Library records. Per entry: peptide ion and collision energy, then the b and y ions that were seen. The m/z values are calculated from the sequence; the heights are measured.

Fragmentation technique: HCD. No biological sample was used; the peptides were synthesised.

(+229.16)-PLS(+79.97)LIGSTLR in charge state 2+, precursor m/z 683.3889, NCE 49
BEGIN PEAKS
(175.119) 100.0 = y1
(440.307) 29.0 = b2
(533.304) 17.0 = y5
(288.203) 13.0 = y2
(646.388) 9.0 = y6
(759.472) 8.0 = y7
(389.251) 7.0 = y3
(476.283) 7.0 = y4
(327.223) 6.0 = b1
END PEAKS

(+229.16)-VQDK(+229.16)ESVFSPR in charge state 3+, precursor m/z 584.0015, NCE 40
BEGIN PEAKS
(573.332) 100.0 = b6++
(589.840) 80.4 = y8++
(175.119) 78.3 = y1
(572.324) 76.1 = b3
(622.866) 60.9 = b7++
(329.239) 43.5 = b1
(696.400) 34.8 = b8++
(272.172) 32.6 = y2
(692.373) 32.6 = y6
(711.383) 32.6 = y10++
(529.816) 26.1 = b5++
(739.916) 23.9 = b9++
(359.204) 19.6 = y3
(457.297) 19.6 = b2
(506.272) 13.0 = y4
(821.415) 13.0 = y7
(465.295) 10.9 = b4++
(605.341) 10.9 = y5
(647.354) 10.9 = y9++
END PEAKS

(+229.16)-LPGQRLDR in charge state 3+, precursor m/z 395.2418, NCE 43
BEGIN PEAKS
(343.254) 100.0 = b1
(175.119) 73.0 = y1
(421.236) 34.0 = y7++
(403.230) 20.0 = y3
(497.328) 14.0 = b3
(290.146) 11.0 = y2
(391.248) 5.0 = b5++
(372.709) 4.0 = y6++
(440.307) 4.0 = b2
(505.303) 2.0 = b7++
(625.387) 2.0 = b4
(280.169) 1.0 = y4++
(344.198) 1.0 = y5++
(841.464) 1.0 = y7
END PEAKS

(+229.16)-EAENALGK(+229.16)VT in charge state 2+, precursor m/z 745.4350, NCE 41
BEGIN PEAKS
(744.373) 100.0 = b5
(673.335) 90.0 = b4
(359.213) 74.0 = b1
(559.292) 65.0 = b3
(857.457) 53.0 = b6
(430.250) 45.0 = b2
(633.413) 42.0 = y4
(636.372) 41.0 = b8++
(914.478) 37.0 = b7
(746.497) 29.0 = y5
(685.906) 20.0 = b9++
(1131.657) 20.0 = y9
(817.534) 14.0 = y6
(576.392) 13.0 = y3
(1060.620) 11.0 = y8
(1271.736) 11.0 = b8
END PEAKS

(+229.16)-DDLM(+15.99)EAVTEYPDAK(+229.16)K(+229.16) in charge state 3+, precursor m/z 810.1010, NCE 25
BEGIN PEAKS
(402.789) 100.0 = y3++
(1016.650) 44.0 = y5
(590.361) 36.0 = y6++
(508.829) 31.0 = y5++
(460.224) 19.0 = b2
(985.039) 18.0 = y13++
(790.458) 17.0 = y10++
(1624.725) 17.0 = b12
(1249.582) 16.0 = b9
(705.406) 13.0 = y8++
(376.276) 12.0 = y1
(920.423) 12.0 = b6
(1019.492) 12.0 = b7
(1179.714) 8.0 = y6
(1412.645) 8.0 = b10
(345.197) 7.0 = b1
(849.386) 7.0 = b5
(1027.014) 7.0 = b14++
(654.882) 5.0 = y7++
(854.980) 5.0 = y11++
(1042.553) 5.0 = y14++
(928.497) 4.0 = y12++
(1120.539) 4.0 = b8
(1409.804) 4.0 = y8
(573.308) 3.0 = b3
(720.344) 3.0 = b4
(733.534) 3.0 = y2
(754.940) 3.0 = y9++
(919.598) 3.0 = y4
(1308.756) 2.0 = y7
END PEAKS

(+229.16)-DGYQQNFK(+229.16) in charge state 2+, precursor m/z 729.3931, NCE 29
BEGIN PEAKS
(345.197) 100.0 = b1
(1113.589) 83.0 = y7
(376.276) 67.0 = y1
(693.341) 59.0 = b4
(637.387) 48.0 = y3
(893.504) 47.0 = y5
(565.282) 45.0 = b3
(765.446) 45.0 = y4
(935.442) 44.0 = b6
(1082.510) 44.0 = b7
(821.399) 41.0 = b5
(523.344) 34.0 = y2
(402.219) 21.0 = b2
(1056.568) 10.0 = y6
END PEAKS

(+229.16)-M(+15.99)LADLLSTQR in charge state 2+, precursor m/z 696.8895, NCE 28
BEGIN PEAKS
(717.425) 100.0 = y6
(676.354) 76.0 = b4
(175.119) 29.0 = y1
(377.206) 21.0 = b1
(903.489) 19.0 = y8
(1016.573) 19.0 = y9
(902.522) 15.0 = b6
(490.290) 13.0 = b2
(789.438) 8.0 = b5
(491.257) 7.0 = y4
(832.452) 7.0 = y7
(604.341) 6.0 = y5
(989.554) 6.0 = b7
(1218.660) 5.0 = b9
(561.327) 4.0 = b3
(303.178) 3.0 = y2
END PEAKS

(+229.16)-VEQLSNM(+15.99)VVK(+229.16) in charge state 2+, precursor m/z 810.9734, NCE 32
BEGIN PEAKS
(376.276) 100.0 = y1
(458.281) 64.0 = b2
(586.340) 63.0 = b3
(329.239) 59.0 = b1
(699.424) 56.0 = b4
(475.344) 49.0 = y2
(786.456) 28.0 = b5
(900.499) 25.0 = b6
(922.523) 24.0 = y6
(574.413) 23.0 = y3
(1146.603) 17.0 = b8
(1245.671) 16.0 = b9
(1292.708) 14.0 = y9
(1047.534) 13.0 = b7
(1163.666) 11.0 = y8
(835.491) 10.0 = y5
(1035.607) 10.0 = y7
(721.448) 5.0 = y4
END PEAKS